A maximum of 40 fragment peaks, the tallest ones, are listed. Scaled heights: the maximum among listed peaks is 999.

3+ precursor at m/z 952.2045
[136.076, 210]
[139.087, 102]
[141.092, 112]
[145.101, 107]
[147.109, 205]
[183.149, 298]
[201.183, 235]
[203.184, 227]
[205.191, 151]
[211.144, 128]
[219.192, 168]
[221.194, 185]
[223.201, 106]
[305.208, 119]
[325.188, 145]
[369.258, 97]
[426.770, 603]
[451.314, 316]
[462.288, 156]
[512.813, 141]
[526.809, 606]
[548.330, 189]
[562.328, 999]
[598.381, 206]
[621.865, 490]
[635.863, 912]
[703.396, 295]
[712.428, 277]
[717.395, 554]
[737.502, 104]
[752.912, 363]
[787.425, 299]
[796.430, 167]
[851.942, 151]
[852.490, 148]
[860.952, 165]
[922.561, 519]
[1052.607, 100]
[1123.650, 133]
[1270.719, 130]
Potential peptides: {"[+304.2054]-K[+304.2054]DAEAFYASEVLPINFK[+304.2054]": "99%"}
PTMs: an iTRAQ 8-plex tag on the N-terminus, an iTRAQ 8-plex tag on K1 and an iTRAQ 8-plex tag on K17 | Molecular formula: C112[13C]21H208N29[15N]3O36 | Mass error: -4.5 ppm | Cleavages seen: 14 of 16 | Observed mass: 2853.592 Da
Matched peaks:
  451.31 y1+ +K[+304.2054]
  598.38 y2+ +F
  712.43 y3+ +N
  922.56 y5+ +PI
  737.50 b1+ +[+304.2054]-K[+304.2054]
  369.26 b1++
  426.77 b2++ +D
  462.29 b3++ +A
  1052.61 b4+ +E
  526.81 b4++
  1123.65 b5+ +A
  562.33 b5++
  1270.72 b6+ +F
  635.86 b6++
  717.40 b7++ +Y
  752.91 b8++ +A
  796.43 b9++ +S
  860.95 b10++ +E
  787.43 b9-H2O++
  851.94 b10-H2O++
  183.15 LP-CO internal
  211.14 LP internal
  325.19 PIN internal
  136.08 imm(Y)

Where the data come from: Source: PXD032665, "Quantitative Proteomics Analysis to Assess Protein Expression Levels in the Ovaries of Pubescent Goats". Sample source (organism): Capra hircus. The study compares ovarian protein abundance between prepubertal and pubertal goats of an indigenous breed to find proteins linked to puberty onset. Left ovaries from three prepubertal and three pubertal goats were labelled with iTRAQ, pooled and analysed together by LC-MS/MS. Cleavage enzyme: trypsin. Acquired on Q Exactive HF.